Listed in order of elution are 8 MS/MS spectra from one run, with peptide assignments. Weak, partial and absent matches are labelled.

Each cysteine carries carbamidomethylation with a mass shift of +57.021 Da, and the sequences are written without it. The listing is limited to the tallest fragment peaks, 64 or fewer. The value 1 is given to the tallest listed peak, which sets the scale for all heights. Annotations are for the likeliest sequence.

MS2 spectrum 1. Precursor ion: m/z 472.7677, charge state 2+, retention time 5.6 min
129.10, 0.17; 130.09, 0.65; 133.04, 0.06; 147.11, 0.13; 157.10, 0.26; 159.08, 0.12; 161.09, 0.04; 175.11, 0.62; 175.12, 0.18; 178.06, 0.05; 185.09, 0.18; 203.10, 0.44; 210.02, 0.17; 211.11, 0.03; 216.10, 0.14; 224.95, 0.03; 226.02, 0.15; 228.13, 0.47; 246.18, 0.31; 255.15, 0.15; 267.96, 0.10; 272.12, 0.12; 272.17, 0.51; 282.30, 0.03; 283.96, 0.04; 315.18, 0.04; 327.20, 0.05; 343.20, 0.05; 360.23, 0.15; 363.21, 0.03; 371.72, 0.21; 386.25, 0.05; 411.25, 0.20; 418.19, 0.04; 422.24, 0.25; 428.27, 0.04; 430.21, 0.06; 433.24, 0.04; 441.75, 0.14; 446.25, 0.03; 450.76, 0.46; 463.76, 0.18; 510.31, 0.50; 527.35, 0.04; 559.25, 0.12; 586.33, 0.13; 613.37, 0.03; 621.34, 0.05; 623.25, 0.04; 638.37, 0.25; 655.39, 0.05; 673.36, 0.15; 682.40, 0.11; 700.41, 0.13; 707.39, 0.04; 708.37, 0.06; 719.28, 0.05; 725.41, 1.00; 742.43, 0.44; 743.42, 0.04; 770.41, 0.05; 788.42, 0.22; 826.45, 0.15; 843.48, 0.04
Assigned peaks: 175.12 -> y_1 +R | 272.17 -> y_2 +P | 428.27 -> y_3 +R | 527.35 -> y_4 +V | 655.39 -> y_5 +Q | 742.43 -> y_6 +S | 371.72 -> y_6^2+ | 843.48 -> y_7 +T | 422.24 -> y_7^2+ | 203.10 -> b_2 +TT | 418.19 -> b_4 +SQ | 673.36 -> b_6 +VR | 770.41 -> b_7 +P | 255.15 -> y_2-17 | 411.25 -> y_3-17 | 510.31 -> y_4-17 | 638.37 -> y_5-17 | 725.41 -> y_6-17 | 363.21 -> y_6-17^2+ | 826.45 -> y_7-17 | 185.09 -> b_2-18 | 272.12 -> b_3-18 | 175.11 -> a_2 | 463.76 -> precursor-18^2+ | 216.10 -> int(SQ) | 228.13 -> int(QV)
Leading candidate: TTSQVRPR [secure]
Calculated monoisotopic mass: 943.5199 Da
Mass error: +1.0 ppm
Neutral mass: 943.521 Da
Residues the ladder does not order: none

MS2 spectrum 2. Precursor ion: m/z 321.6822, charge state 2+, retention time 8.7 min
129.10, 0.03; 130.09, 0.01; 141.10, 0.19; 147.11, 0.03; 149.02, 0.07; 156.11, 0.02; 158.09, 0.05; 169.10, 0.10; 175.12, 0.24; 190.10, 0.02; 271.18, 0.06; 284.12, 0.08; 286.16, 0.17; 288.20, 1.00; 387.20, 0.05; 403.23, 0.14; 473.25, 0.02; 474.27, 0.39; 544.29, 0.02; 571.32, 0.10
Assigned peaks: 147.11 -> y_1 +K | 474.27 -> y_5 | 571.32 -> y_6 +P | 286.16 -> y_6^2+ | 169.10 -> b_2 +AP | 129.10 -> y_1-18 | 130.09 -> y_1-17 | 141.10 -> a_2
Leading candidate: APQAAGK [outside chance]
Neutral mass: 641.350 Da

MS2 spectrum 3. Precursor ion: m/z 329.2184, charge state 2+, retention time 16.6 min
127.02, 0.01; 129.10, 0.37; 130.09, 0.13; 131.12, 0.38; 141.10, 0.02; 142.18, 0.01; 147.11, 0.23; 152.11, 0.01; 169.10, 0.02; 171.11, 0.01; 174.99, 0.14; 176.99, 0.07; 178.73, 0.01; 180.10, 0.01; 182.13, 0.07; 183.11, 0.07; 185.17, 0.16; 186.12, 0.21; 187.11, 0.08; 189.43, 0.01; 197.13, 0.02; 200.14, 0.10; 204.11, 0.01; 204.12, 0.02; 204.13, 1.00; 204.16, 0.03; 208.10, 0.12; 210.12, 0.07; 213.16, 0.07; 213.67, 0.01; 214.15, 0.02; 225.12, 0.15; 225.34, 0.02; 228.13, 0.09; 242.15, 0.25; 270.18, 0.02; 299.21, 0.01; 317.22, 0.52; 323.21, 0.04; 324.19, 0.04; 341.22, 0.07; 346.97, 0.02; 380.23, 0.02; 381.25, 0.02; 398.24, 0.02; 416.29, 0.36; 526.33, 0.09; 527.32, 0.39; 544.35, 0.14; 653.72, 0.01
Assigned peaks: 147.11 -> y_1 +K | 204.13 -> y_2 +G | 317.22 -> y_3 +I | 416.29 -> y_4 +V | 242.15 -> b_3 +AGL | 341.22 -> b_4 +V | 129.10 -> y_1-18 | 130.09 -> y_1-17 | 186.12 -> y_2-18 | 187.11 -> y_2-17 | 299.21 -> y_3-18 | 323.21 -> b_4-18 | 214.15 -> a_3 | 171.11 -> int(GL) | 185.17 -> int(LV-28) | 213.16 -> int(LV) | 270.18 -> int(GLV)
Leading candidate: AGLVIGK [uncertain]
Neutral mass: 656.422 Da

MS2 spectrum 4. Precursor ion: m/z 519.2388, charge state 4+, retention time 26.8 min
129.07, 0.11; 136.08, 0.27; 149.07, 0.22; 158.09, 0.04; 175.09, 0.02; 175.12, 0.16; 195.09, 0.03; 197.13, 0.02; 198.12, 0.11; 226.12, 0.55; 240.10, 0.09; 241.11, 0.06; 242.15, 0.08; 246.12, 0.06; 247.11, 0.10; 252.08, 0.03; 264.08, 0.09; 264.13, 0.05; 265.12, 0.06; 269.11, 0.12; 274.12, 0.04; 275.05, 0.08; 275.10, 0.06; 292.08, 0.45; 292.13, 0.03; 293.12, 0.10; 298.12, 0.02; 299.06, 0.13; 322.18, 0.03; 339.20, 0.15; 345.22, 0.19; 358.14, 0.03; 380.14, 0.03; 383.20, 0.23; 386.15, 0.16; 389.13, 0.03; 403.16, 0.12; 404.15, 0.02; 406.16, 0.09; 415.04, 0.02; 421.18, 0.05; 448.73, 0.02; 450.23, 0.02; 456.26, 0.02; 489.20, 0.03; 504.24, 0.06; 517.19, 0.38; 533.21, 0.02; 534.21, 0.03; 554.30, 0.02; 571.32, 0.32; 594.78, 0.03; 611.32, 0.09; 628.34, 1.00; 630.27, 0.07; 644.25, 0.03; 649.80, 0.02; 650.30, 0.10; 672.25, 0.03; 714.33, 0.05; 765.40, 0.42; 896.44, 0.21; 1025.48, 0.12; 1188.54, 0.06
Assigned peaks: 175.12 -> y_1 +R | 345.22 -> y_3 +GL | 571.32 -> y_5 +PE | 628.34 -> y_6 +G | 765.40 -> y_7 +H | 383.20 -> y_7^2+ | 896.44 -> y_8 +M | 448.73 -> y_8^2+ | 1025.48 -> y_9 +E | 1188.54 -> y_10 +Y | 594.78 -> y_10^2+ | 292.08 -> b_2 +MC | 389.13 -> b_3 +P | 517.19 -> b_4 +Q | 630.27 -> b_5 +L | 158.09 -> y_1-17 | 456.26 -> y_4-18 | 554.30 -> y_5-17 | 611.32 -> y_6-17 | 504.24 -> y_9-18^2+ | 649.80 -> y_11-18^2+ | 650.30 -> y_11-17^2+ | 714.33 -> y_12-17^2+ | 264.08 -> a_2 | 489.20 -> a_4 | 195.09 -> int(HG) | 198.12 -> int(PQ-28) | 226.12 -> int(PQ) | 241.11 -> int(MH-28) | 242.15 -> int(QL) | 264.13 -> int(QY-28) | 265.12 -> int(YE-28) | 269.11 -> int(MH) | 275.10 -> int(YE-18) | 292.13 -> int(QY) | 293.12 -> int(YE) | 339.20 -> int(PQL) | 386.15 -> int(CPQ) | 136.08 -> Y immonium
Leading candidate: MCPQLQQYEMHGPEGLR [secure]
Calculated monoisotopic mass: 2072.9230 Da
Mass error: +1.5 ppm
Neutral mass: 2072.926 Da
Residues the ladder does not order: M1-C2, P13-E14, G15-L16

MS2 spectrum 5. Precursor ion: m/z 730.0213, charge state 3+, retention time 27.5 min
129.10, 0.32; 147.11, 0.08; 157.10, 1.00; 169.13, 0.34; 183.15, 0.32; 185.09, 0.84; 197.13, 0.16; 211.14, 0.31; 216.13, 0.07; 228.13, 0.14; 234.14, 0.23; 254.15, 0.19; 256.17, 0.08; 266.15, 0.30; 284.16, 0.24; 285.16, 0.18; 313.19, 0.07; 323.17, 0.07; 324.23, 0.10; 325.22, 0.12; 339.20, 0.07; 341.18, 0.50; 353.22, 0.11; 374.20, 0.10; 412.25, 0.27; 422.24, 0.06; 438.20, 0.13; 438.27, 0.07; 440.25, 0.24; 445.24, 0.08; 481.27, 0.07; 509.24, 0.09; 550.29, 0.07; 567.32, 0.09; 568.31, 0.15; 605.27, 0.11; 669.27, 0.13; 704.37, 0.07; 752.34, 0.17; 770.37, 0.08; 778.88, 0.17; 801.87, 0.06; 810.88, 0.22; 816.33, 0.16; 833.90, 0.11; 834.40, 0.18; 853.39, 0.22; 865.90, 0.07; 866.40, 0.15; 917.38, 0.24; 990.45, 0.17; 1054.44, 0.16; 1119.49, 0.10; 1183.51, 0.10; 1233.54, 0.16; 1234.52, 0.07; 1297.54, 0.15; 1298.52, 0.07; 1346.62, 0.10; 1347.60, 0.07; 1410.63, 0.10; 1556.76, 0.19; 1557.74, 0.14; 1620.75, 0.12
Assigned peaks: 147.11 -> y_1 +K | 234.14 -> y_2 +S | 438.20 -> y_4 +GM(ox) | 509.24 -> y_5 +A | 669.27 -> y_6 +C | 816.33 -> y_7 +F | 917.38 -> y_8 +T | 1054.44 -> y_9 +H | 1297.54 -> y_11 +NE | 1620.75 -> y_14 +PIL | 810.88 -> y_14^2+ | 185.09 -> b_2 +SP | 284.16 -> b_3 +V | 341.18 -> b_4 +G | 440.25 -> b_5 +V | 568.31 -> b_6 +Q | 129.10 -> y_1-18 | 216.13 -> y_2-18 | 374.20 -> y_4-64 | 445.24 -> y_5-64 | 605.27 -> y_6-64 | 752.34 -> y_7-64 | 853.39 -> y_8-64 | 990.45 -> y_9-64 | 1119.49 -> y_10-64 | 1233.54 -> y_11-64 | 1346.62 -> y_12-64 | 778.88 -> y_14-64^2+ | 801.87 -> y_14-18^2+ | 865.90 -> y_15-18^2+ | 866.40 -> y_15-17^2+ | 266.15 -> b_3-18 | 323.17 -> b_4-18 | 422.24 -> b_5-18 | 550.29 -> b_6-18 | 157.10 -> a_2 | 256.17 -> a_3 | 313.19 -> a_4 | 412.25 -> a_5 | 169.13 -> int(PV-28) | 183.15 -> int(PI-28) | 197.13 -> int(PV) | 211.14 -> int(PI) | 228.13 -> int(VQ) | 254.15 -> int(PVG) | 285.16 -> int(GVQ) | 324.23 -> int(PIL) | 339.20 -> int(QPI) | 353.22 -> int(PVGV) | 438.27 -> int(VQPI) | 481.27 -> int(PVGVQ) | 567.32 -> int(PILNE) | 704.37 -> int(PILNEH)
Leading candidate: SPVGVQPILNEHTFCAGM(ox)SK [secure]
Calculated monoisotopic mass: 2187.0453 Da
Mass error: -1.5 ppm
Neutral mass: 2187.042 Da
Residues the ladder does not order: S1-P2, P7-L9, N10-E11, G17-M18

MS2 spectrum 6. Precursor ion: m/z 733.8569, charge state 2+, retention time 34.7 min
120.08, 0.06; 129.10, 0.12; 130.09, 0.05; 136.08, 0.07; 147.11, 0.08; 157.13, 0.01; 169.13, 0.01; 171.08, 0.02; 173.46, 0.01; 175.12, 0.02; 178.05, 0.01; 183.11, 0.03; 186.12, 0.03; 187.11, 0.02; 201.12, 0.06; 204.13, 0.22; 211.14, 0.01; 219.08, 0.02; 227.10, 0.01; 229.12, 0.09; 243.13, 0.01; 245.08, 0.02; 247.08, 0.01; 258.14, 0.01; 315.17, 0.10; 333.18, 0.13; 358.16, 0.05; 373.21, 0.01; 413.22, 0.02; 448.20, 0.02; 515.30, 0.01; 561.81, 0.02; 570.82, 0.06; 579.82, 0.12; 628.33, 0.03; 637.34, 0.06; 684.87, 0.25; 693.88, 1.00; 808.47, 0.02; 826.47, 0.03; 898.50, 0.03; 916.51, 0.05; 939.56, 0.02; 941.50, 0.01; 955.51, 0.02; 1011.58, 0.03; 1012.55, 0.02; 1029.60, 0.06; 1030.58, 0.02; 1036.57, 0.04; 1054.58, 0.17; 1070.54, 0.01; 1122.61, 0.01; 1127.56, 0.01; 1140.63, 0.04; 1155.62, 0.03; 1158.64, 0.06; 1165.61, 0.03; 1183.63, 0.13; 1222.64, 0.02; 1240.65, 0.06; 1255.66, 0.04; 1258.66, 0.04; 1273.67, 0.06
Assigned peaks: none made
Leading candidate: no peptide assigned
Neutral mass: 1465.699 Da

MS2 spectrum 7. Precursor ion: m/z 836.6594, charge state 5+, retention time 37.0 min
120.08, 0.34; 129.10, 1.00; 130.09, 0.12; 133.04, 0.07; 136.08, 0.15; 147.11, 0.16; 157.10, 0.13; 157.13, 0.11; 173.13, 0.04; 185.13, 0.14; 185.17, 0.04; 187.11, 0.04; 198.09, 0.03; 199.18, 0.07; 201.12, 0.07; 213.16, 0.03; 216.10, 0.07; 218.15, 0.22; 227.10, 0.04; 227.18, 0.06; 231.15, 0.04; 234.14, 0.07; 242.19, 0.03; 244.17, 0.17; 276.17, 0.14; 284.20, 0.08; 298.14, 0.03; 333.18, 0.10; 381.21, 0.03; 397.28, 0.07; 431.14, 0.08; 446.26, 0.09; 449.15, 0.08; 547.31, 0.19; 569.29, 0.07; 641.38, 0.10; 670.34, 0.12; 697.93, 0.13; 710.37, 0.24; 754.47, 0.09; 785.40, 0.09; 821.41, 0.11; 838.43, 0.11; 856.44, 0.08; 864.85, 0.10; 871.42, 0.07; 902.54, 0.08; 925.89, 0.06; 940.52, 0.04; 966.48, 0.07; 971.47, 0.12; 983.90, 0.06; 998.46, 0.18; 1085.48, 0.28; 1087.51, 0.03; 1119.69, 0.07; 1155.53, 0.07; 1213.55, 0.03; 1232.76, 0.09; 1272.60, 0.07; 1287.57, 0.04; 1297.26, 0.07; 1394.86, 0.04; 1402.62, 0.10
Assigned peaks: 147.11 -> y_1 +K | 218.15 -> y_2 +A | 333.18 -> y_3 +D | 446.26 -> y_4 +L | 547.31 -> y_5 +T | 710.37 -> y_6 +Y | 838.43 -> y_7 +Q | 998.46 -> y_8 +C | 1085.48 -> y_9 +S | 1213.55 -> y_10 +Q | 276.17 -> b_2 +FK | 641.38 -> b_12^2+ | 1394.86 -> b_13 +L | 697.93 -> b_13^2+ | 754.47 -> b_14^2+ +I | 864.85 -> b_24^3+ | 902.54 -> b_25^3+ +I | 129.10 -> y_1-18 | 130.09 -> y_1-17 | 201.12 -> y_2-17 | 821.41 -> y_7-17 | 157.13 -> int(LA-28) | 185.13 -> int(LA) | 198.09 -> int(SQ-18) | 199.18 -> int(LI-28) | 216.10 -> int(SQ) | 227.18 -> int(LI) | 242.19 -> int(IK) | 120.08 -> F immonium | 133.04 -> C(cam) immonium | 136.08 -> Y immonium
Leading candidate: FKPIRTGISPLALIKGMTRPLSTLISSSQSCQYTLDAK [probable]
Calculated monoisotopic mass: 4178.2596 Da
Mass error: +0.3 ppm
Neutral mass: 4178.261 Da
Residues the ladder does not order: F1-K2, P3-A12, K15-L24

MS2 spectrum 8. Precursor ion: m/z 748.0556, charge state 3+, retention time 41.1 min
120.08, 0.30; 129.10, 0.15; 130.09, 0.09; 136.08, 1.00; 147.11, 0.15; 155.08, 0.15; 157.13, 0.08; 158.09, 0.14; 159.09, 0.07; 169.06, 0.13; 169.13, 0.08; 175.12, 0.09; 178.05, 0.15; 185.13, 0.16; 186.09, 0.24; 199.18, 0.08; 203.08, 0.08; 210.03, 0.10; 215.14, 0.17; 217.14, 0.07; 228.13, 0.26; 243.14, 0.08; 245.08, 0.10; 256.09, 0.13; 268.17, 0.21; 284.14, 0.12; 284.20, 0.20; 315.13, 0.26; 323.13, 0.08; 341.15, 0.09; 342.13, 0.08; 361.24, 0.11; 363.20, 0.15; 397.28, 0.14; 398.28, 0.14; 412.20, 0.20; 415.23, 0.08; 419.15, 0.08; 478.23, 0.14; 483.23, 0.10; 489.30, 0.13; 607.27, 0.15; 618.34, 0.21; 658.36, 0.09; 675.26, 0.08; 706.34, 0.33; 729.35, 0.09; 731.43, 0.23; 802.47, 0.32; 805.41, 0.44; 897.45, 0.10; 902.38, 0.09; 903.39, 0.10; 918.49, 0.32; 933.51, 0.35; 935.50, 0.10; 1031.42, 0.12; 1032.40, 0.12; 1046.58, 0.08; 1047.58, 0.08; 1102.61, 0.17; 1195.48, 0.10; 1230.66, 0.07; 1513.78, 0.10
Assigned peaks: 175.12 -> y_1 +R | 363.20 -> y_3 +TS | 478.23 -> y_4 +D | 607.27 -> y_5 +E | 706.34 -> y_6 +V | 805.41 -> y_7 +V | 918.49 -> y_8 +I | 1102.61 -> y_10 +AL | 1230.66 -> y_11 +Q | 186.09 -> b_2 +NA | 315.13 -> b_3 +E | 729.35 -> b_7 | 169.06 -> b_2-17 | 158.09 -> a_2 | 268.17 -> int(PGL) | 397.28 -> int(ALIV) | 412.20 -> int(PWQ) | 483.23 -> int(PWQA) | 120.08 -> F immonium | 159.09 -> W immonium
Leading candidate: NAEPGLFPWQALIVVEDTSR [secure]
Calculated monoisotopic mass: 2241.1430 Da
Mass error: +0.9 ppm
Neutral mass: 2241.145 Da
Residues the ladder does not order: N1-A2, P4-F7, P8-W9, A11-L12, T18-S19

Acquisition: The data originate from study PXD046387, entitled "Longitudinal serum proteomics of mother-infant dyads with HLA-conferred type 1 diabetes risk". This one is from Homo sapiens. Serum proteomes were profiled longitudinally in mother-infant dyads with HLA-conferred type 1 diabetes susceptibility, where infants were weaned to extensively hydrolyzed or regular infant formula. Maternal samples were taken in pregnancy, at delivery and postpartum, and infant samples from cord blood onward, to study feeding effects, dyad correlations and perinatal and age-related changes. Conditions of this sample: material: serum; clinical group: HLA-conferred type 1 diabetes risk. Digest: trypsin. Setup: Q Exactive HF, HCD.